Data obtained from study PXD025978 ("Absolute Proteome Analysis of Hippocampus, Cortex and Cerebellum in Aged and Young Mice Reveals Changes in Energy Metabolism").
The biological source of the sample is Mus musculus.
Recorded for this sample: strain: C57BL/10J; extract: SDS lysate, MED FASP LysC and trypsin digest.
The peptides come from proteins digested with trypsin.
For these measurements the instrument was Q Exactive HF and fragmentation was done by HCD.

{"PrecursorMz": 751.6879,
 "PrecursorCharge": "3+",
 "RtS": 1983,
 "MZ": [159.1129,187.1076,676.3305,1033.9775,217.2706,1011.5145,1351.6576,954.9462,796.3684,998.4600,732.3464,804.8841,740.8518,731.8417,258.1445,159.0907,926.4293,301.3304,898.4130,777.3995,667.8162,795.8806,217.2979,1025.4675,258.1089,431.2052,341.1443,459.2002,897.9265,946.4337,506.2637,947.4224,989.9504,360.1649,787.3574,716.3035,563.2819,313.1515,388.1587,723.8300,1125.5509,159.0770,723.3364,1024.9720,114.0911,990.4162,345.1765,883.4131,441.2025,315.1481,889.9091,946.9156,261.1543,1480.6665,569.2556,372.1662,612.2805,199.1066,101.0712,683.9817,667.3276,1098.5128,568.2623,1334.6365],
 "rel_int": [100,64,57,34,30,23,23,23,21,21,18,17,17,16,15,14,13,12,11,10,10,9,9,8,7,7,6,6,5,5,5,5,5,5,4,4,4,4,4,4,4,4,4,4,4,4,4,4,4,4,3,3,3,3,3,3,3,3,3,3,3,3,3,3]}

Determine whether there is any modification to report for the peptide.
The answer is no.

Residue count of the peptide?
Residues: 20.

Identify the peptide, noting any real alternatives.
{"SVASGGWQEPENPHTQRMNK": "99%"}

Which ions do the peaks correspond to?
imm(Q) 101.07; int(AS) 159.08; imm(W) 159.09; a2 159.11; b2 187.11; int(QE) 258.11; b3 258.14; y2 261.15; int(PEN) 341.14; b4 345.18; int(GWQ) 372.17; int(SGGW) 388.16; b6-H2O 441.20; y8++ 506.26; y9++ 563.28; y11-H2O++ 667.33; y11-NH3++ 667.82; y11++ 676.33; y12-H2O++ 731.84; y12-NH3++ 732.35; y12++ 740.85; y6 777.40; y13-H2O++ 795.88; y13-NH3++ 796.37; y13++ 804.88; y14++ 897.93; y15++ 926.43; y16-NH3++ 946.43; y16++ 954.95; y17-NH3++ 989.95; y17++ 998.46; y8 1011.51; y18-H2O++ 1024.97; y18-NH3++ 1025.47; y18++ 1033.98; y9 1125.55; y11-NH3 1334.64; y11 1351.66

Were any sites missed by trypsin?
Number missed: 1, directly after R17.

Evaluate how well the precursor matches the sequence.
The calculated m/z is 751.6870, so the error is +1.2 ppm.

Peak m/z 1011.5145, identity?
Assignment for m/z 1011.5145: y8, i.e. the last 8 residues (PHTQRMNK), charge 1+.